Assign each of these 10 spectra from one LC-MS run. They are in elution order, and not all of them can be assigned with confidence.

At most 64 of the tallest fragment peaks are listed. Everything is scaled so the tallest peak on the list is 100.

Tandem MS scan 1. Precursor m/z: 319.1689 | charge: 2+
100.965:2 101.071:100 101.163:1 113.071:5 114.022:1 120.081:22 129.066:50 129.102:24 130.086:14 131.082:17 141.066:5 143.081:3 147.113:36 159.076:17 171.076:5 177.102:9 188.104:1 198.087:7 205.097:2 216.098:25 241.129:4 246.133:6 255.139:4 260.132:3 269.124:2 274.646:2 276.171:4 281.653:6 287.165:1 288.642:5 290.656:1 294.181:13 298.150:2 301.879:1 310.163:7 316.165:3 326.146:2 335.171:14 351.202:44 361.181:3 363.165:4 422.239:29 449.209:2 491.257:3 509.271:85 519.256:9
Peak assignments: y1 = 147.113; y2 = 294.181; y3 = 351.202; y4 = 422.239; y5 = 509.271; y5++ = 255.139; y6++ = 290.656; b2 = 129.066; b3 = 216.098; y1-H2O = 129.102; y1-NH3 = 130.086; y2-H2O = 276.171; y5-H2O = 491.257; y5-H2O++ = 246.133; y6-H2O++ = 281.653; b3-H2O = 198.087; b4-H2O = 269.124; b5-H2O = 326.146; a2 = 101.071; a3 = 188.104; precursor-H2O++ = 310.163; internal-AS-CO = 131.082; internal-AS-H2O = 141.066; internal-AS = 159.076; internal-GF-CO = 177.102; internal-GF = 205.097; internal-SAGF = 363.165; imm. F = 120.081
ID: GASAGFK (90%)
Elemental formula: C28H44N8O9
Calculated monoisotopic mass: 636.3231 Da
Taxon: Marchantia polymorpha
Precursor neutral mass: 636.323 Da

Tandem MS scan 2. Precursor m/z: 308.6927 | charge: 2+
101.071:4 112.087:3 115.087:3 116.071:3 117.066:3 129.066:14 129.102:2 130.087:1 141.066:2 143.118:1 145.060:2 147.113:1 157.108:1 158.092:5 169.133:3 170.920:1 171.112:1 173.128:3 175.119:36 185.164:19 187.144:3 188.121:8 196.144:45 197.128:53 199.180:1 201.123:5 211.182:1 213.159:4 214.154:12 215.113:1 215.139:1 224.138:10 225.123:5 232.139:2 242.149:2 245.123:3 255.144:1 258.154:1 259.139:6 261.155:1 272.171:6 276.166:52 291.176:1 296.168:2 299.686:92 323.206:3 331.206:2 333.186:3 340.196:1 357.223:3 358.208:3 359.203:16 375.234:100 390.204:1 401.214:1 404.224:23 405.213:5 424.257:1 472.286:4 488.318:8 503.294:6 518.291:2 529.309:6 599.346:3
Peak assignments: none made
ID: unassigned
Precursor neutral mass: 615.371 Da

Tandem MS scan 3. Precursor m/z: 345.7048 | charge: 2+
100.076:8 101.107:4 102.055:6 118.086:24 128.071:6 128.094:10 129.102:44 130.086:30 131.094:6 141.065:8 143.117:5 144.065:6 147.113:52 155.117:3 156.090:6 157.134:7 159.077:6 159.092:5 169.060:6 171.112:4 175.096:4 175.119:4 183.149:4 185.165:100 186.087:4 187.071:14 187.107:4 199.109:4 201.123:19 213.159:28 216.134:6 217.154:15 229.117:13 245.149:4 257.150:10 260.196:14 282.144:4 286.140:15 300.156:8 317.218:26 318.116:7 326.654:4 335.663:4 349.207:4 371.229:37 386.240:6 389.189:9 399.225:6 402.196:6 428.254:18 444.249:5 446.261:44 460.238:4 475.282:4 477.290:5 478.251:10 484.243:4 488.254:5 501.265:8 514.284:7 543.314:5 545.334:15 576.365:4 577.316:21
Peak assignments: none made
ID: no peptide assigned
Precursor neutral mass: 689.395 Da

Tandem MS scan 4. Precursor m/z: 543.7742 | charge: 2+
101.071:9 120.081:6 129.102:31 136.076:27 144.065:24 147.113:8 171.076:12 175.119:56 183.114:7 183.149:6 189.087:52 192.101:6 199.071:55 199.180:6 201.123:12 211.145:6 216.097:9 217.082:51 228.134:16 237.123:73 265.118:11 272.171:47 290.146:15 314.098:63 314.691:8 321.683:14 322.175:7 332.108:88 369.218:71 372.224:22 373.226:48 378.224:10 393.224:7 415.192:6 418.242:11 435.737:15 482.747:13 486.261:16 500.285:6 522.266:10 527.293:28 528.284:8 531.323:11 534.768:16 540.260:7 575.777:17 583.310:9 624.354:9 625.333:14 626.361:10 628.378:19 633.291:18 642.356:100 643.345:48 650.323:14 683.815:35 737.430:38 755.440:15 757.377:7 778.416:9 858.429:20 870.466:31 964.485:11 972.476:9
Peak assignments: none made
ID: none found
Precursor neutral mass: 1085.534 Da

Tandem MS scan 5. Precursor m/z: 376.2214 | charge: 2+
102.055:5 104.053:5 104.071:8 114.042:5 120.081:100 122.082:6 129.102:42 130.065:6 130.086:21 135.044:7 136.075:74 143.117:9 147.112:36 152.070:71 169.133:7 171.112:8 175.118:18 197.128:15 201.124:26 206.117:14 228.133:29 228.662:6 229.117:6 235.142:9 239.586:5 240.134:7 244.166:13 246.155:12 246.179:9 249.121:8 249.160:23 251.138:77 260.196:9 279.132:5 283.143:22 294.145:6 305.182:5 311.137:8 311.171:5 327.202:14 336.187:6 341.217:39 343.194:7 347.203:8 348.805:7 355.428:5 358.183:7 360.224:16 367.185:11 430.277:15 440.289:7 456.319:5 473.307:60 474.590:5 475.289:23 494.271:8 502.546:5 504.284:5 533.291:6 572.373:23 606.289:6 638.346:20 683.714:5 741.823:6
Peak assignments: none made
ID: unknown
Precursor neutral mass: 750.428 Da

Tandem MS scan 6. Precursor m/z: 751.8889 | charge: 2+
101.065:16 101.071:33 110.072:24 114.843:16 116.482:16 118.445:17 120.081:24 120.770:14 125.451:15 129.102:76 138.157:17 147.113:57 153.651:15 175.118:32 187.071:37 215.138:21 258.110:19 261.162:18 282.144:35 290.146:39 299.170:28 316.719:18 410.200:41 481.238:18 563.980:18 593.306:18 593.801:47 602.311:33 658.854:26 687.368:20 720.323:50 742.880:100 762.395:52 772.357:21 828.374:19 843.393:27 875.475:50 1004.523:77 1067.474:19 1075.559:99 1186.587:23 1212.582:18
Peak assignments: y1 = 147.113; y6 = 762.395; y7 = 875.475; y8 = 1004.523; y9 = 1075.559; y10++ = 602.311; y11++ = 658.854; y12++ = 687.368; b2 = 187.071; y1-H2O = 129.102; y10-NH3 = 1186.587; y10-H2O++ = 593.306; y10-NH3++ = 593.801; b3-H2O = 282.144; b4-H2O = 410.200; b5-H2O = 481.238; precursor-H2O++ = 742.880; internal-LT = 215.138; internal-GLQ = 299.170; imm. Q = 101.071
ID: EGLQAELTEEQKK (99%)
Elemental formula: C63H107N17O25
Calculated monoisotopic mass: 1501.7624 Da
Taxon: Marchantia polymorpha
Precursor neutral mass: 1501.763 Da

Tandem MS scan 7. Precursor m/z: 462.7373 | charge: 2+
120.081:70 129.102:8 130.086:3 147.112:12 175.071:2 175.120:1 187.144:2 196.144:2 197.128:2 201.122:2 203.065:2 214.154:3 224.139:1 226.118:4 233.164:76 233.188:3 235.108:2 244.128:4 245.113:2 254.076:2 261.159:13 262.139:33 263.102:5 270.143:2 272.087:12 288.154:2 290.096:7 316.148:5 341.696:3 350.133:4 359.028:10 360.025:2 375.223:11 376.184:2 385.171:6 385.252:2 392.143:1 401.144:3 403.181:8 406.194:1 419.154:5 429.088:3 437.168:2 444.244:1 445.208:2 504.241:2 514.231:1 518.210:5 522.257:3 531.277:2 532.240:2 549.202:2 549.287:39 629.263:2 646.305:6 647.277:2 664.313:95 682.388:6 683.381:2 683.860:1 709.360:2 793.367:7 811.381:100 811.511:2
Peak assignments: y1 = 147.112; y2 = 262.139; y3 = 375.223; y5 = 549.287; y6 = 664.313; y7 = 811.381; y7++ = 406.194; b2 = 261.159; b3 = 376.184; y1-H2O = 129.102; y1-NH3 = 130.086; y2-H2O = 244.128; y2-NH3 = 245.113; y4-H2O = 444.244; y5-H2O = 531.277; y6-H2O = 646.305; y7-H2O = 793.367; b4-H2O = 445.208; b5-H2O = 532.240; a2 = 233.164; internal-SS = 175.071; internal-SL = 201.122; internal-DS = 203.065; internal-FD-CO = 235.108; internal-FD = 263.102; internal-SSL-H2O = 270.143; internal-DSS-H2O = 272.087; internal-SSL = 288.154; internal-DSS = 290.096; internal-SLD = 316.148; internal-FDS = 350.133; internal-DSSL = 403.181; internal-FDSS = 437.168; imm. F = 120.081
ID: IFDSSLDK (85%); or something unlisted (15%)
Elemental formula: C41H65N9O15
Calculated monoisotopic mass: 923.4600 Da
Taxon: Marchantia polymorpha
Precursor neutral mass: 923.460 Da

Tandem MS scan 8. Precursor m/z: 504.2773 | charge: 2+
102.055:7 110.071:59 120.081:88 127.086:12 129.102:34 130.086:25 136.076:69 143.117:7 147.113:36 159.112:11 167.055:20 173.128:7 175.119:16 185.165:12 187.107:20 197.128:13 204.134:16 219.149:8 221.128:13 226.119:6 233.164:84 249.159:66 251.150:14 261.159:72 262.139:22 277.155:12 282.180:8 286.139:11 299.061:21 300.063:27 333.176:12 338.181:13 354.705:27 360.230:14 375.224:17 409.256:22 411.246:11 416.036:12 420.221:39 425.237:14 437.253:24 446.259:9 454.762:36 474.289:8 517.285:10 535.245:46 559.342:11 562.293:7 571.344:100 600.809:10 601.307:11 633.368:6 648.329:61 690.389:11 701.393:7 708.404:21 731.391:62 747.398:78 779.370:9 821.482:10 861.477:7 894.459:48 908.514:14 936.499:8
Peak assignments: y1 = 147.113; y2 = 204.134; y3 = 333.176; y4 = 446.259; y5 = 559.342; y7 = 731.391; y8 = 894.459; b2 = 277.155; y1-H2O = 129.102; y1-NH3 = 130.086; y2-NH3 = 187.107; a2 = 249.159; internal-GDL = 286.139; imm. E = 102.055; imm. Y = 136.076
ID: IYGDLLEGK (90%)
Elemental formula: C46H74N10O15
Calculated monoisotopic mass: 1006.5335 Da
Precursor neutral mass: 1006.540 Da
Probable co-eluting peptide: LFVIDGSTR (2+), giving y1 = 175.119; b2 = 261.159; b3 = 360.230; y4 = 420.221; y5 = 535.245; y6 = 648.329; y7 = 747.398

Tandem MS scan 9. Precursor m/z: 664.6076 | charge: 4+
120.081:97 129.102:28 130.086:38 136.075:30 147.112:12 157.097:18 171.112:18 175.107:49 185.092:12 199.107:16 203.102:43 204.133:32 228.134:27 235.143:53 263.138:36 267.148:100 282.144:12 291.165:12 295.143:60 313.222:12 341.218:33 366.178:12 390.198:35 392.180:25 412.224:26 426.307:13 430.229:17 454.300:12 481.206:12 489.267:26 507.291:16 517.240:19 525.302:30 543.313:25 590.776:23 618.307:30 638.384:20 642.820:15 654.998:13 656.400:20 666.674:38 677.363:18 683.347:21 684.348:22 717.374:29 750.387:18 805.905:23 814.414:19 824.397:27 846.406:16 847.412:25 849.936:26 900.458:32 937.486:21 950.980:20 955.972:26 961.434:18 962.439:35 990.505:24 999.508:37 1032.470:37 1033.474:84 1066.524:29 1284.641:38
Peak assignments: none made
ID: unknown
Precursor neutral mass: 2654.401 Da

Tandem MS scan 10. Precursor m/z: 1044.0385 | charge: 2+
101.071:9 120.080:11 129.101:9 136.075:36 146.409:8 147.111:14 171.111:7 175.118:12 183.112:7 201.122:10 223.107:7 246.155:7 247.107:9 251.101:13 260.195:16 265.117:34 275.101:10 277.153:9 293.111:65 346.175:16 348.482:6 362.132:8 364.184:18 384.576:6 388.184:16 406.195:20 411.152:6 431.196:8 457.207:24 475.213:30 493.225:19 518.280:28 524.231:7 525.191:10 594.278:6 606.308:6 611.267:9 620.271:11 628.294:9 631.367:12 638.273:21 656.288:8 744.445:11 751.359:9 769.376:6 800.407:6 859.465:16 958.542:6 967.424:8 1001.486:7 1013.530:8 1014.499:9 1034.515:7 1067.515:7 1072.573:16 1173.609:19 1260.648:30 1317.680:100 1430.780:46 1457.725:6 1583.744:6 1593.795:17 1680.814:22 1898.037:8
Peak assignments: none made
ID: unidentified
Precursor neutral mass: 2086.062 Da

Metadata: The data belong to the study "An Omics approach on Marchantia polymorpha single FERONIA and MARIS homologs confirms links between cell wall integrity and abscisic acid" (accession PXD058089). Material from Marchantia polymorpha was analysed. Thalli with rhizoids ground, urea/DTT extraction, chloroform-methanol precipitation, trypsin digest; pooled library SCX StageTip fractionation; EASY-nLC 1200 C18 nanoLC, Q Exactive Plus, data-dependent Top15 HCD. Sample conditions: run type: fraction series; material: thallus with rhizoids; pooled conditions: Tak-1, Tak-2, Mpfer-1, Mpmri-1; extract: strong cation exchange fractionation; fraction: SCX fraction 6. Digestion of the proteins employed trypsin. Instrument: Q Exactive Plus, HCD.